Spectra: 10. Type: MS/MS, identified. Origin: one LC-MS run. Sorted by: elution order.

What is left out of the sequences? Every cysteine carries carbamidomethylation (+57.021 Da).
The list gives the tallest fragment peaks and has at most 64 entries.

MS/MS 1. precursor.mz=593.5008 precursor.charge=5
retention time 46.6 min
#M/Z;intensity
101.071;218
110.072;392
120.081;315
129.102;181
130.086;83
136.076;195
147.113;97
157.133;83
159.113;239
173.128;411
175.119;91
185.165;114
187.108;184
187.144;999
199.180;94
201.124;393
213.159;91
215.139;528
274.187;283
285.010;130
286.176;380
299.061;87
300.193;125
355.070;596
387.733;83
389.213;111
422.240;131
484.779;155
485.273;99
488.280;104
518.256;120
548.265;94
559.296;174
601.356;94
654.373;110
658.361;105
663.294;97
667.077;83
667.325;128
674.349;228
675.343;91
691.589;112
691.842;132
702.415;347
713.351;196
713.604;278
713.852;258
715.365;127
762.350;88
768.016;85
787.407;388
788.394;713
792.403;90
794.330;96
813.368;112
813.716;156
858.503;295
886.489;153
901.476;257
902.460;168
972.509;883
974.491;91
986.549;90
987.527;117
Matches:
* LSVLIHNSDEHKDIQSCTVEVHFQK	90%
Formula: C128H203N37O42S
Calculated monoisotopic mass: 2962.4607 Da
Error: +2.3 ppm
Protein: Structural maintenance of chromosomes protein 4 (SMC4, Q9NTJ3)
Species: Homo sapiens
Ion assignments: 101.071 -> immonium Q; 110.072 -> immonium H; 120.081 -> immonium F; 129.102 -> y1-18; 130.086 -> y1-17; 147.113 -> y1; 173.128 -> a2; 187.108 -> y4^3; 201.124 -> b2; 300.193 -> b3; 422.240 -> y3; 485.273 -> KDIQ internal; 559.296 -> y4; 658.361 -> y5; 787.407 -> y6; 792.403 -> b14-18^2; 813.368 -> y20^3; 886.489 -> y7; 987.527 -> y8

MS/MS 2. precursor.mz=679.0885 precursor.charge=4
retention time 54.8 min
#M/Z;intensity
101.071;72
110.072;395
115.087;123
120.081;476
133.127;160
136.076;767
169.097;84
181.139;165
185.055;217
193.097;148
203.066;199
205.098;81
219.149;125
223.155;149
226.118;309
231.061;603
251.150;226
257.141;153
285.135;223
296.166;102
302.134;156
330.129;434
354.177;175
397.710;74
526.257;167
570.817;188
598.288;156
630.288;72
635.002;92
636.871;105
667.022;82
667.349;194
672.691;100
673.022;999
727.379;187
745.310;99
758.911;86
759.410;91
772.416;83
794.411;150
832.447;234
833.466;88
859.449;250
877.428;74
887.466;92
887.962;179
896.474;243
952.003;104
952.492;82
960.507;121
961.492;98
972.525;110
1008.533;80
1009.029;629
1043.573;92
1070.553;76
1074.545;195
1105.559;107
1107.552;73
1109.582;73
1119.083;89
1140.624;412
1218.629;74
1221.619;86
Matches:
* DDVFGYPQQFEDKPALSKTEDRK	90%
Formula: C120H181N31O41
Calculated monoisotopic mass: 2712.3031 Da
Error: +8.0 ppm
Protein: Ubiquitin carboxyl-terminal hydrolase 9X (USP9X, Q93008)
Species: Homo sapiens
Ion assignments: 101.071 -> immonium Q; 120.081 -> immonium F; 136.076 -> immonium Y; 203.066 -> a2; 205.098 -> FG internal; 231.061 -> b2; 302.134 -> a3; 330.129 -> b3; 636.871 -> y11^2; 673.022 -> y17^3; 727.379 -> y18^3; 758.911 -> y13^2; 759.410 -> y6-17; 832.447 -> y14^2; 887.466 -> y15-18^2; 887.962 -> y15-17^2; 896.474 -> y15^2; 952.003 -> y16-17^2; 960.507 -> y16^2; 1009.029 -> y17^2; 1119.083 -> y19^2

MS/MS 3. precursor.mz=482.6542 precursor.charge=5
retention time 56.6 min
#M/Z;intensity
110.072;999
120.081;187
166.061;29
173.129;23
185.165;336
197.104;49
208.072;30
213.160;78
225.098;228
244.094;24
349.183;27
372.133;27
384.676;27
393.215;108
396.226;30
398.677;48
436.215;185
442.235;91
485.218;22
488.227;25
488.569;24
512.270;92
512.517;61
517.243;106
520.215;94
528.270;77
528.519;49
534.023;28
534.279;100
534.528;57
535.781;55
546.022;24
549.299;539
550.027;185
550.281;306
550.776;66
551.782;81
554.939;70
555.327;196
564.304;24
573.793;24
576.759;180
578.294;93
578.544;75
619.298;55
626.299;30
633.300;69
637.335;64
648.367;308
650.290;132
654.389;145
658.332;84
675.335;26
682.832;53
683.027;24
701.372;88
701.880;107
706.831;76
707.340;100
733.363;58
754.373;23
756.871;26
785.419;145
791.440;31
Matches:
* VISHM[+15.9949]LSSHGGEIFLHVLSSSR	90%
Formula: C105H169N31O32S
Calculated monoisotopic mass: 2408.2271 Da
Error: +3.1 ppm
Protein: Integrator complex subunit 13 (INTS13, Q9NVM9)
Species: Homo sapiens
Ion assignments: 110.072 -> immonium H; 120.081 -> immonium F; 185.165 -> a2; 197.104 -> SH-28 internal; 213.160 -> b2; 225.098 -> SH internal; 244.094 -> GGE internal; 349.183 -> y3; 372.133 -> SHM[+15.9949] internal; 393.215 -> y7^2; 436.215 -> y4; 485.218 -> ISHM[+15.9949] internal; 549.299 -> y5; 626.299 -> b12^2; 648.367 -> y6; 658.332 -> y18^3; 682.832 -> b13^2; 701.372 -> y13^2; 701.880 -> y13^2 13C; 785.419 -> y7

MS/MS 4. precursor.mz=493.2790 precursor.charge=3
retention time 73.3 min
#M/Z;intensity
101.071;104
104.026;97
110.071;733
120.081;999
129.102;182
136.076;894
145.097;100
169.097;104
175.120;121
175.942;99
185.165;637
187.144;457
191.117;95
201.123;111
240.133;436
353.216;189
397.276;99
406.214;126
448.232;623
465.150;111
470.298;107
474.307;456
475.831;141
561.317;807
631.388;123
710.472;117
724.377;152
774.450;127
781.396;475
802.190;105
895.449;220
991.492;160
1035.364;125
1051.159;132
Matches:
* LVGTVLNGYLCLR	99%
Formula: C66H112N18O18S
Calculated monoisotopic mass: 1476.8123 Da
Error: +2.0 ppm
Protein: E3 ubiquitin-protein ligase UBR4 (UBR4, Q5T4S7)
Species: Homo sapiens
Ion assignments: 136.076 -> immonium Y; 175.120 -> y1; 185.165 -> a2; 201.123 -> TV internal; 353.216 -> b4-18; 448.232 -> y3; 470.298 -> b5; 561.317 -> y4; 724.377 -> y5; 781.396 -> y6; 895.449 -> y7; 991.492 -> y8-17

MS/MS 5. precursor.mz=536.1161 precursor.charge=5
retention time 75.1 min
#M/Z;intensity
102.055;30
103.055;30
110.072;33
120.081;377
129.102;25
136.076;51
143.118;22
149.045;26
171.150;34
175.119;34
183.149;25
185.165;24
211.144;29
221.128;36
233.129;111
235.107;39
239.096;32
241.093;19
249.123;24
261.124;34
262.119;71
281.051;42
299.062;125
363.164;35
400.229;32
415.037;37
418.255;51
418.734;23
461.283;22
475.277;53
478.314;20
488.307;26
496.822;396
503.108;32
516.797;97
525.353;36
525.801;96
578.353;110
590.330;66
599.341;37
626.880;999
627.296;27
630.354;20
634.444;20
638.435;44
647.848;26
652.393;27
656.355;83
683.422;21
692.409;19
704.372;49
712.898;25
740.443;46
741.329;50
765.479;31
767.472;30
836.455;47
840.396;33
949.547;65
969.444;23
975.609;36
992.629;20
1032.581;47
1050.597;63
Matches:
* KIHVVDSGLTFNLPYPLILRPQR	99%
Formula: C125H202N34O31
Calculated monoisotopic mass: 2675.5275 Da
Error: +6.2 ppm
Protein: Cytosolic phospholipase A2 (PLA2G4A, P47712)
Species: Homo sapiens
Ion assignments: 110.072 -> immonium H; 120.081 -> immonium F; 136.076 -> immonium Y; 175.119 -> y1; 183.149 -> LP-28 internal; 211.144 -> LP internal; 221.128 -> TF-28 internal; 233.129 -> PY-28 internal; 249.123 -> TF internal; 261.124 -> PY internal; 262.119 -> FN internal; 363.164 -> TFN internal; 400.229 -> y3; 418.255 -> y10^3; 418.734 -> b8^2; 461.283 -> b4-17; 475.277 -> b9^2; 478.314 -> b4; 488.307 -> y8-17^2; 496.822 -> y8^2; 516.797 -> b10-18^2; 525.801 -> b10^2; 578.353 -> y9^2; 590.330 -> b11-18^2; 626.880 -> y10^2; 647.848 -> b12-17^2; 652.393 -> y5-17; 656.355 -> b12^2; 683.422 -> y11^2; 692.409 -> b6; 712.898 -> b13^2; 740.443 -> y12^2; 765.479 -> y6-17; 836.455 -> b8; 949.547 -> b9; 975.609 -> y8-17; 992.629 -> y8; 1032.581 -> b10-18; 1050.597 -> b10

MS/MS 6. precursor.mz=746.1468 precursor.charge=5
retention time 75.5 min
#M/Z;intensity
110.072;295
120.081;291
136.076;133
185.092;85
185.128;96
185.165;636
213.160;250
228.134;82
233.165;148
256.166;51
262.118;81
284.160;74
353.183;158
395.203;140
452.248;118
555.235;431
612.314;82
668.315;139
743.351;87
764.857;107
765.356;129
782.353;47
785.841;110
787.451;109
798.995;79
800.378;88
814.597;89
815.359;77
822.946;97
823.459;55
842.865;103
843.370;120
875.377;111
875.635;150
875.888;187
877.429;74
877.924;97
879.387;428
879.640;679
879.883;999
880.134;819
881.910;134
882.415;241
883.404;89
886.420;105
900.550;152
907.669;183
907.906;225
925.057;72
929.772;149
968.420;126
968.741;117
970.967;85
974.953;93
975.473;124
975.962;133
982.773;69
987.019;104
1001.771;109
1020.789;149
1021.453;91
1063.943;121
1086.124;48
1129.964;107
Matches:
* VLFLDHVMYTIHMGCHGYRDPLECNICGYR	90%
Formula: C163H244N46O45S5
Calculated monoisotopic mass: 3725.6822 Da
Error: +4.1 ppm
Protein: Zinc finger protein Helios (IKZF2, Q9UKS7)
Species: Homo sapiens
Ion assignments: 110.072 -> immonium H; 120.081 -> immonium F; 136.076 -> immonium Y; 185.165 -> a2; 213.160 -> b2; 395.203 -> y3; 555.235 -> y4; 668.315 -> y5; 782.353 -> y6; 798.995 -> y19^3; 968.420 -> y23^3; 1063.943 -> y17^2

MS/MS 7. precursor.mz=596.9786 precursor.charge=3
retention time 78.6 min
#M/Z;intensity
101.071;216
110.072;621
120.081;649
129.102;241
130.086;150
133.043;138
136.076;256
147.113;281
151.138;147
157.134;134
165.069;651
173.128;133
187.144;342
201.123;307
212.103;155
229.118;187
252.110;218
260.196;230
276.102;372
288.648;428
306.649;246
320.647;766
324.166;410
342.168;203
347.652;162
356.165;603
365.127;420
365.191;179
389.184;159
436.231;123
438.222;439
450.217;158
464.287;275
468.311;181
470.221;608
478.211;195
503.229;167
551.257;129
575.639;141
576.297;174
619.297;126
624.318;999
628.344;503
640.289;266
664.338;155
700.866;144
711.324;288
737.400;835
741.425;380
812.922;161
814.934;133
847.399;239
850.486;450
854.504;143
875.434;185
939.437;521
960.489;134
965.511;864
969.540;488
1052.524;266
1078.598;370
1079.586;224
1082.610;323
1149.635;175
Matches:
* M[+15.9949]QINHAIDIICGFLK	99%
Formula: C79H129N21O22S2
Calculated monoisotopic mass: 1787.9062 Da
Error: +4.3 ppm
Protein: 2'-5'-oligoadenylate synthase 1 (OAS1, P00973)
Species: Homo sapiens
Ion assignments: 101.071 -> immonium Q; 110.072 -> immonium H; 120.081 -> immonium F; 129.102 -> y1-18; 130.086 -> y1-17; 133.043 -> immonium C(cam); 147.113 -> y1; 201.123 -> ID-28 internal; 212.103 -> b2-64; 229.118 -> ID internal; 252.110 -> NH internal; 260.196 -> y2; 276.102 -> b2; 320.647 -> b5^2; 347.652 -> b6-17^2; 356.165 -> b6^2; 365.127 -> CGF internal; 365.191 -> INH internal; 389.184 -> b3; 436.231 -> INHA internal; 464.287 -> y4; 470.221 -> b8^2; 478.211 -> ICGF internal; 503.229 -> b4; 575.639 -> prec-64^3; 624.318 -> y5; 640.289 -> b5; 700.866 -> y12^2; 711.324 -> b6; 737.400 -> y6; 812.922 -> y14-17^2; 850.486 -> y7; 875.434 -> b8-64; 939.437 -> b8; 965.511 -> y8; 1052.524 -> b9; 1078.598 -> y9; 1149.635 -> y10

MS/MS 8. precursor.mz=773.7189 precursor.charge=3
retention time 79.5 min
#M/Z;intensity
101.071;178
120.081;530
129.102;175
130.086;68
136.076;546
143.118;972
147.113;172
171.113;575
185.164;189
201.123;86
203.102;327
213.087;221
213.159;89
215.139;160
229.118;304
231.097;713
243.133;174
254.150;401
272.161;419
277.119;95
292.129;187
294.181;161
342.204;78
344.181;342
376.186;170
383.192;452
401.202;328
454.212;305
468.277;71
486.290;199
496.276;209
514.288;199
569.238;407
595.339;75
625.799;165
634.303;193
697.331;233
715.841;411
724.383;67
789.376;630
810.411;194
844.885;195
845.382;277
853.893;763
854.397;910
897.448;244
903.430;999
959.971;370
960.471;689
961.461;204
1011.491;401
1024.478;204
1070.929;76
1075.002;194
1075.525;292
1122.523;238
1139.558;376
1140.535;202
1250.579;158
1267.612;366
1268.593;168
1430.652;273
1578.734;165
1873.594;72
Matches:
* GLTELVEFYQQNSLKDCFK	99%
Formula: C104H159N25O33S
Calculated monoisotopic mass: 2318.1253 Da
Error: +4.1 ppm
Protein: Proto-oncogene vav (VAV1, P15498)
Species: Homo sapiens
Ion assignments: 101.071 -> immonium Q; 120.081 -> immonium F; 129.102 -> y1-18; 130.086 -> y1-17; 136.076 -> immonium Y; 143.118 -> a2; 147.113 -> y1; 171.113 -> b2; 185.164 -> LV-28 internal; 201.123 -> SL internal; 203.102 -> TE-28 internal; 213.087 -> TE-18 internal; 213.159 -> LV internal; 215.139 -> LT internal; 229.118 -> VE internal; 231.097 -> TE internal; 243.133 -> EL internal; 254.150 -> b3-18; 272.161 -> b3; 277.119 -> EF internal; 292.129 -> YQ internal; 294.181 -> y2; 342.204 -> ELV internal; 344.181 -> LTE internal; 376.186 -> VEF internal; 383.192 -> b4-18; 401.202 -> b4; 454.212 -> y3; 486.290 -> a5; 496.276 -> b5-18; 514.288 -> b5; 569.238 -> y4; 595.339 -> b6-18; 625.799 -> y10-17^2; 634.303 -> y10^2; 697.331 -> y5; 715.841 -> y11^2; 724.383 -> b7-18; 789.376 -> y12^2; 810.411 -> y6; 844.885 -> y13-18^2; 845.382 -> y13-17^2; 853.893 -> y13^2; 854.397 -> y13^2 13C; 897.448 -> y7; 903.430 -> y14^2; 959.971 -> y15^2; 960.471 -> y15^2 13C; 1011.491 -> y8; 1024.478 -> y16^2; 1075.002 -> y17^2; 1122.523 -> y9-17; 1139.558 -> y9; 1250.579 -> y10-17; 1267.612 -> y10; 1430.652 -> y11

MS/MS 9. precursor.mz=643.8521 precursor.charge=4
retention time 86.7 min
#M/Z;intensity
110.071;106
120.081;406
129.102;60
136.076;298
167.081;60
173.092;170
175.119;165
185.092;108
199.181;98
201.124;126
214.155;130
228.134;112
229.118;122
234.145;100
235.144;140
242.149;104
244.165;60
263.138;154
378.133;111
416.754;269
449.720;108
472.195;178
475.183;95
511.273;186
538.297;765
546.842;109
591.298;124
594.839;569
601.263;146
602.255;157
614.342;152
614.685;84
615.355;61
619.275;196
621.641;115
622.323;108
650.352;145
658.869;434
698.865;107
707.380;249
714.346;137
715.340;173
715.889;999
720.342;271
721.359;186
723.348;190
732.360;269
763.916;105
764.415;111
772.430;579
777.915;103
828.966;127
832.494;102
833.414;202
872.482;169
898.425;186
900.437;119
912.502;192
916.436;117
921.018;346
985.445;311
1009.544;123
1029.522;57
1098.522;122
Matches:
* QLTEM[+15.9949]LPSILNQLGADSLTSLRR	99%
Formula: C109H190N32O37S
Calculated monoisotopic mass: 2571.3690 Da
Error: +4.0 ppm
Protein: Transcription factor BTF3 (BTF3, P20290)
Species: Homo sapiens
Ion assignments: 167.081 -> PS-18 internal; 175.119 -> y1; 185.092 -> PS internal; 201.124 -> SI internal; 214.155 -> a2; 228.134 -> LN internal; 242.149 -> b2; 378.133 -> TEM[+15.9949] internal; 416.754 -> y7^2; 538.297 -> y10^2; 594.839 -> y11^2; 601.263 -> b5-18; 602.255 -> b5-17; 614.342 -> y17^3; 615.355 -> y5-17; 619.275 -> b5; 650.352 -> y12-17^2; 658.869 -> y12^2; 707.380 -> y13-17^2; 714.346 -> b6-18; 715.340 -> b6-17; 715.889 -> y13^2; 732.360 -> b6; 763.916 -> y14-17^2; 764.415 -> y14-17^2 13C; 772.430 -> y14^2; 828.966 -> y15^2; 832.494 -> y7; 872.482 -> y16^2; 898.425 -> b8-18; 912.502 -> y17-17^2; 916.436 -> b8; 921.018 -> y17^2; 1029.522 -> b9

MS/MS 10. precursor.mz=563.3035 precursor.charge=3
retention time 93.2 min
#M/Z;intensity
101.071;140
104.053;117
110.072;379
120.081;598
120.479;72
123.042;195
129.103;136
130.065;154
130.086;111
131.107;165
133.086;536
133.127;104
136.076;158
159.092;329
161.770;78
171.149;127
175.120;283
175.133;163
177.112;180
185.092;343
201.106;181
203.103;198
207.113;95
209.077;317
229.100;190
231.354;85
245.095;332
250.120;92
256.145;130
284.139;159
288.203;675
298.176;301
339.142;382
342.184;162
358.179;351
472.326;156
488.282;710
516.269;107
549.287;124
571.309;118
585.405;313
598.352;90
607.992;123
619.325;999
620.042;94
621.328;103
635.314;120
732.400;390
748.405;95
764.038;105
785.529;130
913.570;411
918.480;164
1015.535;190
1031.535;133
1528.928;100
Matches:
* TTLPM[+15.9949]LPWLMAEIR	90%
* TTLPMLPWLM[+15.9949]AEIR	5%
Formula: C77H126N18O20S2
Calculated monoisotopic mass: 1686.8837 Da
Error: +2.9 ppm
Protein: TBC1 domain family member 4 (TBC1D4, O60343)
Species: Homo sapiens
Ion assignments, taking the likeliest candidate: 104.053 -> immonium M; 159.092 -> immonium W; 175.120 -> y1; 185.092 -> b2-18; 203.103 -> b2; 288.203 -> y2; 298.176 -> b3-18; 358.179 -> LPM[+15.9949] internal; 488.282 -> y4; 619.325 -> y5; 732.400 -> y6; 918.480 -> y7; 1015.535 -> y8

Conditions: organism=Homo sapiens. The sample: extract: diGly (K-epsilon-GG) ubiquitin remnant enrichment; method: triplex SILAC (light/medium/heavy), basic reversed-phase fractionation, Q Exactive; silac mix: light DMSO, medium lenalidomide 1 uM, heavy lenalidomide 10 uM; fraction: 4. The digesting enzyme was trypsin. The fragments were produced by HCD.